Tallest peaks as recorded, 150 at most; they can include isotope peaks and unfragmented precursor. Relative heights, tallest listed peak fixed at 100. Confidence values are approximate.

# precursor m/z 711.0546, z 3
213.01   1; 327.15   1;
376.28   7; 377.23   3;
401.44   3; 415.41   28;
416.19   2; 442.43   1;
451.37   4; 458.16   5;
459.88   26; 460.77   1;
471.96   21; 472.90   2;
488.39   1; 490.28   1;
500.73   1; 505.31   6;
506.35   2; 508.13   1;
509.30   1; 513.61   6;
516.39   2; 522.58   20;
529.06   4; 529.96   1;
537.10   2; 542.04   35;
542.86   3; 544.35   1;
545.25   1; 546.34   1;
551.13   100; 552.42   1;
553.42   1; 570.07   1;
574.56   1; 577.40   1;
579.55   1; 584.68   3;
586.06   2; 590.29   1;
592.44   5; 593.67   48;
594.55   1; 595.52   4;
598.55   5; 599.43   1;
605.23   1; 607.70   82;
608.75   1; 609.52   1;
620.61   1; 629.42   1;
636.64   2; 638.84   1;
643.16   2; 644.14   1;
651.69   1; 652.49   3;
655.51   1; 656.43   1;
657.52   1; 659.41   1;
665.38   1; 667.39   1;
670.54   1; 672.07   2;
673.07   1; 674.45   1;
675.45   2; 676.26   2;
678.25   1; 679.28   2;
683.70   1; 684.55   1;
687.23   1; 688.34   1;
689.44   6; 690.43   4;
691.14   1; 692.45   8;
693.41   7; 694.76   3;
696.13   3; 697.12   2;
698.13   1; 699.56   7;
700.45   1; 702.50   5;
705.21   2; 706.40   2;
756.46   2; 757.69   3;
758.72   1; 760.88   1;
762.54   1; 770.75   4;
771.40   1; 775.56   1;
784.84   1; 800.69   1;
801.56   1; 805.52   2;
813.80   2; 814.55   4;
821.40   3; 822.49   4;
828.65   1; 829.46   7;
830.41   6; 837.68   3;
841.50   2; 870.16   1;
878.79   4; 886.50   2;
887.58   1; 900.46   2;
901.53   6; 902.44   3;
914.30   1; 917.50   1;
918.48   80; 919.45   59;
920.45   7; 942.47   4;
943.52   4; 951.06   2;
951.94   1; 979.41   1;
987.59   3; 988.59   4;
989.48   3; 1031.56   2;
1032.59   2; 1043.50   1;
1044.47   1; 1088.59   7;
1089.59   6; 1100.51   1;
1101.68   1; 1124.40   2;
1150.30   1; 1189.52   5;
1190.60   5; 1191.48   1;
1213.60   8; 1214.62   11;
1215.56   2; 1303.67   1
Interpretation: [+229.1629]-IDSFHITGLPDNSEK[+229.1629]
Est. probability: 0.99
Mods: a TMT 6/10/11-plex tag on the N-terminus and a TMT 6/10/11-plex tag on K15; Elemental formula: C89[13C]8H153N21[15N]2O30; Calculated mass: 2130.1363 Da; Cleavages seen: 11 of 14; Protein match: Intermembrane lipid transfer protein VPS13A (VPS13A, Q96RL7); Protein positions: 537-551; Species: Homo sapiens; Neutral mass: 2130.142 Da; Residues the ladder does not order: I1-D2, S3-F4, D11-N12
Fragment matches:
376.28,y1
377.23,y1 isotope
415.41,b5++
459.88,y6++
471.96,b6++
505.31,y2
506.35,y2 isotope
516.39,y7++
522.58,b7++
542.04,b8-H2O++
551.13,b8++
592.44,y3
595.52,y9++
607.70,b9++
692.45,b4
821.40,y5
829.46,b5
837.68,y13++
900.46,y6-H2O
918.48,y6
919.45,y6 isotope
942.47,b6
1031.56,y7
1032.59,y7 isotope
1088.59,y8
1089.59,y8 isotope
1213.60,b9

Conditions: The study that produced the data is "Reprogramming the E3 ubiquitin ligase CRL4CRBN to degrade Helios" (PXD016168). The origin of the sample is Homo sapiens. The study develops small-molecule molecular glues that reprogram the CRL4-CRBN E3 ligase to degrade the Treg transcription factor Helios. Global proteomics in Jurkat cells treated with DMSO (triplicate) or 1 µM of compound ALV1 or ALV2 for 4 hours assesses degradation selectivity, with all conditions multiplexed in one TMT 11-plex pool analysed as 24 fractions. Peptides were produced with trypsin as the protease. Acquired on Orbitrap Fusion Lumos with CID. Fragment m/z values are accurate only to about 0.5.